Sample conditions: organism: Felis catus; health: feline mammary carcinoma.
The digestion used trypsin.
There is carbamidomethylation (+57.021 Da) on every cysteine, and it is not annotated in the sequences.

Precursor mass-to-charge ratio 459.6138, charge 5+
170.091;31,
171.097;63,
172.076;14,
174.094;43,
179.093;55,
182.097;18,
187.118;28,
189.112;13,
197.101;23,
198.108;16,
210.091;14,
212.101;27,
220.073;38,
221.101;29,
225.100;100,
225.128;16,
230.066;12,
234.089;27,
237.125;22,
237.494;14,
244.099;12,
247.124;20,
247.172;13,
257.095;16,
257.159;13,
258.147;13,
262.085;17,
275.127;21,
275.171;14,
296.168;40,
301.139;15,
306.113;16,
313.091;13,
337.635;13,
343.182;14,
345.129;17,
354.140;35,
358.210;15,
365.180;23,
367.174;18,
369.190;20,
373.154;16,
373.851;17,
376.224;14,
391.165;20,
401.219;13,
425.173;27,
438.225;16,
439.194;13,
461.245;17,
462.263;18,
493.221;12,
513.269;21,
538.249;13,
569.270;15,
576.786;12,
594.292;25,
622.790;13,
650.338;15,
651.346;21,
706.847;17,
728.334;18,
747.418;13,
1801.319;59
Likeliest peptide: GNTYTCSVSHEALHSHHTQK [probable]
Theoretical neutral mass: 2293.0294 Da; Error: +1.4 ppm; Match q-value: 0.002; Residues whose order the peaks leave open: G1-N2, T3-H10, E11-H14, Q19-K20
Ion assignments: 594.292 y10++, 513.269 y4, 369.190 y6++, 650.338 y5, 358.210 y3-H2O, 275.171 y2, 172.076 b2, 376.224 y3, 258.147 y2-NH3, 257.159 y2-H2O